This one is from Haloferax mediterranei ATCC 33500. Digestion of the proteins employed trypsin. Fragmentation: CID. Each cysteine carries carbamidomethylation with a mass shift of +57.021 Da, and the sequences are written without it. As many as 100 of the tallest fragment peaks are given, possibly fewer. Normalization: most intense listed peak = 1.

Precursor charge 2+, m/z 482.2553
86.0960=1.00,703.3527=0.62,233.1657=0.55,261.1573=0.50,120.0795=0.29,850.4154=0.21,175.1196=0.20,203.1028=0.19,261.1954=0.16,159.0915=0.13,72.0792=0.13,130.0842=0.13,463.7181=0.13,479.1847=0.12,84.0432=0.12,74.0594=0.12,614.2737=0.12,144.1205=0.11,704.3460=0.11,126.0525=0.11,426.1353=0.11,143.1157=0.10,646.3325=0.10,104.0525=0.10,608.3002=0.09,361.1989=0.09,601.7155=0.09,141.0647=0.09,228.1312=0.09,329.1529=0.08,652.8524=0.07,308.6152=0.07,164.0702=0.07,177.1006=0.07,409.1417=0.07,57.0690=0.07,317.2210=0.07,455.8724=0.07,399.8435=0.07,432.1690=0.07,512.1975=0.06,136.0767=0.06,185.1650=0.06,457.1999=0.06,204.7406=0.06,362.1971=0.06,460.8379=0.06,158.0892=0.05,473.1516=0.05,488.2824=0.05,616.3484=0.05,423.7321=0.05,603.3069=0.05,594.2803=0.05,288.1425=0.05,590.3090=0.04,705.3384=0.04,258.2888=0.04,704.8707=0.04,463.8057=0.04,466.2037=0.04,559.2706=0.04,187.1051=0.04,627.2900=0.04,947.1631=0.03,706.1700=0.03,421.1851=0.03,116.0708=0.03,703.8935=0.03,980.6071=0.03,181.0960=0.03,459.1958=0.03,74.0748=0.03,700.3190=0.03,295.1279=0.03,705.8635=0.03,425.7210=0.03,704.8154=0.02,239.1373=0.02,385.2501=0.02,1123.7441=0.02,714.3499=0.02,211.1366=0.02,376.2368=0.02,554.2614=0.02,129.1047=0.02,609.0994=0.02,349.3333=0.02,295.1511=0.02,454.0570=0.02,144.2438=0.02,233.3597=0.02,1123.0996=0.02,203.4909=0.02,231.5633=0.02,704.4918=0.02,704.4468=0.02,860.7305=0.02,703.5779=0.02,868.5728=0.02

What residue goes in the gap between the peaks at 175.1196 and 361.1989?
Observed difference: 186.0793. Matching residue: tryptophan (W). Residue mass: 186.0793.

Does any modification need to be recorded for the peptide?
None to report.

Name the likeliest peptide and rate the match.
LFGGLDWR
Confidence: 0.99

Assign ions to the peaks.
immonium L/I at 86.10, y6 at 703.35, a2 at 233.17, b2 at 261.16, immonium F at 120.08, y7 at 850.42, y1 at 175.12, immonium W at 159.09, y5 at 646.33, y2 at 361.20, b5 at 488.28, b6 at 603.31, y3-NH3 at 459.20, y7 2+ at 425.72

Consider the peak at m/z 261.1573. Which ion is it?
What appears at m/z 261.1573 is b2, namely the first 2 residues (LF), charge 1+.

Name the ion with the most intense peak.
Peak at m/z 86.0960, assigned immonium L/I: the immonium ion of leucine or isoleucine.

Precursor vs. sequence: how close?
The error is -1.4 ppm, given a calculated m/z of 482.2560.